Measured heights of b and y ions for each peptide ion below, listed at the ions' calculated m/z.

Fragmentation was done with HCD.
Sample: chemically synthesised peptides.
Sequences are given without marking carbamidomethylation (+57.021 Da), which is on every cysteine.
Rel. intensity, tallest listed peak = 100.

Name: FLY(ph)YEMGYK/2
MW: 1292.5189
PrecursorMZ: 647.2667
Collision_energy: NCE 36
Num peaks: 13
147.113 73 y1
261.160 40 b2
310.176 38 y2
314.144 3 y5++
367.198 71 y3
498.238 90 y4
504.189 28 b3
573.732 11 y8++
627.281 31 y5
790.344 62 y6
796.295 5 b5
1033.374 100 y7
1146.458 29 y8

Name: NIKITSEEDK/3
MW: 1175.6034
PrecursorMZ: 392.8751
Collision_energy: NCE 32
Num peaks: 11
147.113 100 y1
228.134 15 b2
262.140 96 y2
356.229 5 b3
391.182 44 y3
469.313 5 b4
475.245 16 y8++
520.225 38 y4
607.257 68 y5
708.305 55 y6
821.389 33 y7

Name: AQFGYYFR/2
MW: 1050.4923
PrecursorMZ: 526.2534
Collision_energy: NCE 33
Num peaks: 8
175.119 8 y1
200.103 37 b2
322.187 5 y2
347.171 2 b3
485.251 12 y3
648.314 9 y4
705.336 45 y5
852.404 100 y6

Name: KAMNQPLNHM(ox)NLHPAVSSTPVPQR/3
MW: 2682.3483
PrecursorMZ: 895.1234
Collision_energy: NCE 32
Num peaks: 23
175.119 7 y1
331.180 4 b3
400.230 9 y3
445.223 4 b4
569.814 7 y11++
573.281 12 b5
596.352 9 y5
638.344 5 y12++
648.303 9 b11++
704.845 10 b12++
773.374 23 b13++
784.431 9 y7
825.425 4 y15++
871.463 17 y8
893.954 4 y16++
950.976 6 y17++
970.532 7 y9
1007.518 5 y18++
1041.569 6 y10
1056.044 17 y19++
1138.621 100 y11
1275.680 10 y12
1408.682 4 b12

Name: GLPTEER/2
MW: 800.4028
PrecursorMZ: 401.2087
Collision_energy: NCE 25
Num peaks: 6
171.113 6 b2
304.162 2 y2
316.156 100 y5++
433.204 3 y3
534.252 8 y4
631.305 27 y5

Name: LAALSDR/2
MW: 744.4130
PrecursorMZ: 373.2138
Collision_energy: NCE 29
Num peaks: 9
175.119 40 y1
185.128 42 b2
245.635 1 y4++
256.166 8 b3
290.146 2 y2
377.178 25 y3
490.262 26 y4
561.299 100 y5
632.336 63 y6

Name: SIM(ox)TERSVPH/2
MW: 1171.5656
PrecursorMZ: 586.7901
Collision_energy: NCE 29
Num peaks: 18
156.077 19 y1
201.123 10 b2
253.130 100 y2
348.159 3 b3
352.198 1 y3
411.195 3 b7++
460.729 2 b8++
486.732 21 y8++
509.255 5 b9++
543.274 4 y9++
595.331 4 y5
724.374 3 y6
734.350 2 b6
821.382 7 b7
825.421 12 y7
920.451 71 b8
972.457 12 y8
1017.503 1 b9

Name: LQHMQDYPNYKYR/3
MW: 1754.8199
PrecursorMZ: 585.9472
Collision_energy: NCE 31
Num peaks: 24
175.119 29 y1
242.150 26 b2
315.174 16 y4++
338.182 23 y2
372.195 6 y5++
377.171 14 b6++
379.209 41 b3
420.722 87 y6++
458.703 4 b7++
466.277 35 y3
502.253 51 y7++
510.249 11 b4
623.796 10 y9++
629.341 53 y4
638.308 6 b5
689.316 23 y10++
743.383 40 y5
753.335 62 b6
757.846 71 y11++
840.436 100 y6
916.398 30 b7
1003.500 19 y7
1118.526 9 y8
1246.585 13 y9

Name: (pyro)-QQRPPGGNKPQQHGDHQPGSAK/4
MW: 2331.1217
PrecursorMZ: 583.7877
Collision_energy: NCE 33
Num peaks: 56
147.113 17 y1
218.150 8 y2
230.132 6 y5++
240.098 6 b2
247.130 1 b4++
295.656 2 b5++
305.182 6 y3
324.167 2 b6++
362.203 8 y4
362.690 16 y7++
396.199 44 b3
409.699 1 b8++
420.204 3 y8++
448.715 10 y9++
459.256 91 y5
462.888 27 y13+++
479.576 3 b13+++
493.252 7 b4
498.583 3 b14+++
505.587 5 y14+++
517.244 5 y10++
522.273 3 b10++
536.926 13 b15+++
543.601 1 y15+++
562.608 3 y16+++
581.273 4 y11++
582.612 26 b16+++
586.302 3 b11++
587.315 7 y6
613.966 6 y18+++
625.298 54 b17+++
645.303 5 y12++
646.317 13 y19+++
647.326 17 b6
650.331 4 b12++
657.649 2 b18+++
676.656 7 b19+++
693.829 100 y13++
704.347 22 b7
705.667 10 b20+++
718.861 12 b13++
724.374 12 y7
729.346 6 b21+++
747.371 4 b14++
757.877 4 y14++
804.885 23 b15++
818.390 34 b8
839.401 3 y8
843.409 2 y16++
871.919 3 y17++
873.414 23 b16++
896.422 7 y9
937.444 15 b17++
946.485 18 b9
1033.481 4 y10
1161.540 1 y11

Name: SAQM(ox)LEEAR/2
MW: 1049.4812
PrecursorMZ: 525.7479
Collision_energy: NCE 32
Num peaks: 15
159.076 41 b2
175.119 14 y1
246.156 48 y2
287.135 26 b3
309.166 3 y5++
375.199 43 y3
382.684 4 y6++
434.170 20 b4
446.713 23 y7++
482.232 5 y8++
504.241 78 y4
547.254 3 b5
617.325 100 y5
764.361 63 y6
892.419 21 y7

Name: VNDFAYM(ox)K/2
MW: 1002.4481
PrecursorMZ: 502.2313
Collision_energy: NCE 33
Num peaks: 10
147.113 46 y1
214.119 53 b2
294.148 100 y2
329.146 34 b3
457.212 81 y3
528.249 84 y4
547.251 2 b5
675.317 51 y5
790.344 57 y6
904.387 56 y7

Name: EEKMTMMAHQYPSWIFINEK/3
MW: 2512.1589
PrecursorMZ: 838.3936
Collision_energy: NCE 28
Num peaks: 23
147.113 18 y1
276.155 5 y2
390.198 32 y3
503.282 14 y4
518.228 14 b4
545.230 18 b9++
567.303 23 y9++
609.259 27 b10++
650.351 36 y5
690.791 23 b11++
763.435 18 y6
781.394 23 y12++
816.912 14 y13++
882.432 9 y14++
932.415 5 b15++
947.953 5 y15++
949.514 5 y7
998.476 32 y16++
1036.546 14 y8
1063.997 32 y17++
1128.044 5 y18++
1133.599 100 y9
1296.662 32 y10

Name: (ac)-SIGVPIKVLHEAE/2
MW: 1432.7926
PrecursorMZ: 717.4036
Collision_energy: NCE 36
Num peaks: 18
148.060 3 y1
219.098 2 y2
243.134 18 b2
300.155 100 b3
348.140 1 y3
399.224 4 b4
485.199 14 y4
518.295 11 y9++
543.837 3 b10++
598.283 7 y5
608.358 3 b11++
697.352 4 y6
825.446 7 y7
836.524 3 b8
938.531 2 y8
949.608 4 b9
1035.583 22 y9
1191.673 2 y11